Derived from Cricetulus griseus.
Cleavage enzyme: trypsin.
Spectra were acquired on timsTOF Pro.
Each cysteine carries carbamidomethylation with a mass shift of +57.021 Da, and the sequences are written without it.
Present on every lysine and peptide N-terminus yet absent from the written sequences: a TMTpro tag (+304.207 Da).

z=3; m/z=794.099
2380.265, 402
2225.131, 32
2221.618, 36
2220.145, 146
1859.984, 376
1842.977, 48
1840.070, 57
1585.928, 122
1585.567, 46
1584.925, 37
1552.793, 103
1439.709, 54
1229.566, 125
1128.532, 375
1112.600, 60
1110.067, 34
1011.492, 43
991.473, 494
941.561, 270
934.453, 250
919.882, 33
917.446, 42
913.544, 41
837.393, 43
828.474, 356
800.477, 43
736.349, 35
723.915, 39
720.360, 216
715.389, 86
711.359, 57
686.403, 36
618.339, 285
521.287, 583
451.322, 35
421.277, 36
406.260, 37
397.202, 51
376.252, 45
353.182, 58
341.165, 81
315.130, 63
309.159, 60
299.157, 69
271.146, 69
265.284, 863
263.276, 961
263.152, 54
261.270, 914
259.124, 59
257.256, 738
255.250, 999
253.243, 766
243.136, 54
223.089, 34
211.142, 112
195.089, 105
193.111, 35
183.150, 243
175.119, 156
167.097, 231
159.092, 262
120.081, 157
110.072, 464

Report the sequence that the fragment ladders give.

Given a precursor m/z of 794.099 and a charge of 3+, the neutral mass equals 2379.275 Da.

y ladder from the C-terminus, baseline water + proton = 19.018:
y1 175.119: +156.101 = R
y 736.349: +561.230 = a gap, left open
y 837.393: +101.044 = T
y 934.453: +97.060 = P
y 991.473: +57.020 = G
y 1128.532: +137.059 = H
y 1229.566: +101.034 = T
y 1439.709: +210.143 = a gap that fits L/I + P (order open)
y 1552.793: +113.084 = L/I
y 1859.984: +307.191 = a gap, left open
Final y -> MH+: 520.30 = a gap that fits D + T, or E + S, after taking off the terminal +304.21 (order open)

b-ion ladder, read starting at the N-terminus, from a single proton (1.007):
b1 406.260: +405.253 = T with the terminal +304.21
b2 521.287: +115.027 = D
b3 618.339: +97.052 = P
b4 715.389: +97.050 = P
b5 828.474: +113.085 = L/I
b6 941.561: +113.087 = L/I

That gives TDPPLL[210.143]THGPT[561.230]R; these steps do not settle the rest. Any L could be I.

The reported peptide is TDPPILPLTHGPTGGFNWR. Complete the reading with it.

210.143 Da is PL, whose residues add up to 210.137.
561.230 Da is GGFNW, whose residues add up to 561.234.
Whole peptide: calculated 2379.266 Da, measured 2379.275.

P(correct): 0.99
Interpreted peaks: 110.072 immonium H, 120.081 immonium F, 159.092 immonium W, 175.119 y1, 406.260 b1, 421.277 PPIL internal, 521.287 b2, 618.339 b3, 686.403 b10-H2O^2, 711.359 y13-H2O^2, 715.389 b4, 720.360 y13^2, 723.915 b11^2, 736.349 y6, 800.477 a5, 828.474 b5, 837.393 y7, 934.453 y8, 941.561 b6, 991.473 y9, 1128.532 y10, 1229.566 y11, 1439.709 y13, 1552.793 y14, 1859.984 y17, 2380.265 p